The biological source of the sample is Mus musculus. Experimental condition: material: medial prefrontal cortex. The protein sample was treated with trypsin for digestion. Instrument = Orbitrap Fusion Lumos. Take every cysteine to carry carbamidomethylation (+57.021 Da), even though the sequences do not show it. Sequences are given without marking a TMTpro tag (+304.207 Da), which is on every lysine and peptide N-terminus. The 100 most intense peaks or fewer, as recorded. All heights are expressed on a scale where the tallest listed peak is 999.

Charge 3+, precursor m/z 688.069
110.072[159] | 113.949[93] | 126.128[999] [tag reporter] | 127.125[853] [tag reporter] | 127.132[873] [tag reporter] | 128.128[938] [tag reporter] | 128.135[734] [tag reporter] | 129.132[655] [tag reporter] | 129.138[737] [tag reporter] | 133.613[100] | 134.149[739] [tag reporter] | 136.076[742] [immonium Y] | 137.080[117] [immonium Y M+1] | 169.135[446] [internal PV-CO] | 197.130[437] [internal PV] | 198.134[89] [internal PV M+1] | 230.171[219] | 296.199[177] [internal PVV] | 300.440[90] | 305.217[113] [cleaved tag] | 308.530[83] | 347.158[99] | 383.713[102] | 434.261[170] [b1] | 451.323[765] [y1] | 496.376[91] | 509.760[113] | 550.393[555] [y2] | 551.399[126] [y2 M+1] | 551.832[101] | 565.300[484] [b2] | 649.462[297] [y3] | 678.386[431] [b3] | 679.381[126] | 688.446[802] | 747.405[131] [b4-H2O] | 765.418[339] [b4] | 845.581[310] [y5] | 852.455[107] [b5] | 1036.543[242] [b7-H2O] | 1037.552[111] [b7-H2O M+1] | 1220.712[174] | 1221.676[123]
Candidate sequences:
1. EMLSSTTYPVVVK | 99%
Matched intensity: 84%
Backbone bonds with an ion: 9 of 12
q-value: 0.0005
From protein: Synapsin-1 (Syn1, O88935)
Position in protein: 257-269
Taxon: Mus musculus
Precursor neutral mass: 2061.185 Da
Residues the ladder does not order: T6-Y8, P9-V10